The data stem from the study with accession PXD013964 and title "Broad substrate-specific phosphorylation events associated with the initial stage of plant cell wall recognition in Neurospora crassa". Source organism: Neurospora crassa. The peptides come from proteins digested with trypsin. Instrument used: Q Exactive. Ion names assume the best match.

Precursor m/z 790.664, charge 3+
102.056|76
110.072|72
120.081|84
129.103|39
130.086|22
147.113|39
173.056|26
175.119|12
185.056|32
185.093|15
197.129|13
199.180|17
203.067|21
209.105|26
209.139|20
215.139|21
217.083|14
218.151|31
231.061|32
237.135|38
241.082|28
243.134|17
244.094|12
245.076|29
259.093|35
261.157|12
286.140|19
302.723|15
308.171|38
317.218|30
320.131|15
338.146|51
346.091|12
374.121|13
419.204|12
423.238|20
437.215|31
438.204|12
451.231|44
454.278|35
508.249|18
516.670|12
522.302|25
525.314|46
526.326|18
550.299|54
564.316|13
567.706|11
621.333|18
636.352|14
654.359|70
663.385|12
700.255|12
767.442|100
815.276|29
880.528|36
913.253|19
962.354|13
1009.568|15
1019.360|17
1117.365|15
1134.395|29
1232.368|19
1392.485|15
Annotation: imm(E) (102.06); imm(H) (110.07); imm(F) (120.08); y1-H2O (129.10); y1-NH3 (130.09); y1 (147.11); internal GD (173.06); a2 (203.07); internal AH (209.11); internal HV-CO (209.14); internal EI-CO (215.14); internal DE-CO (217.08); y2 (218.15); b2 (231.06); internal HV (237.14); internal EE-H2O (241.08); internal EI (243.13); internal DE (245.08); internal EE (259.09); internal AHV (308.17); y3 (317.22); internal EAH (338.15); b3 (346.09); internal DEE (374.12); internal EAHV (437.22); internal LEAH (451.23); y4 (454.28); y5 (525.31); b10-H3PO4²⁺ (567.71); y6-H2O (636.35); y6 (654.36); b6-H3PO4 (700.26); y7 (767.44); b7-H3PO4 (815.28); y8 (880.53); b7 (913.25); b8-H3PO4 (962.35); y9 (1009.57); b9-H3PO4 (1019.36); b10-H3PO4 (1134.40); b10 (1232.37); b12-H3PO4 (1392.49)
Candidate sequences:
* DDDERS[Phospho]DFGDEEILEAHVAK (0.99)
Calculated mass: 2368.9696 Da
Bond coverage: 13 of 19
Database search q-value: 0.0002
Source protein: Sas10/Utp3 family protein (NCU00301, Q7RZR3)
Protein's organism: Neurospora crassa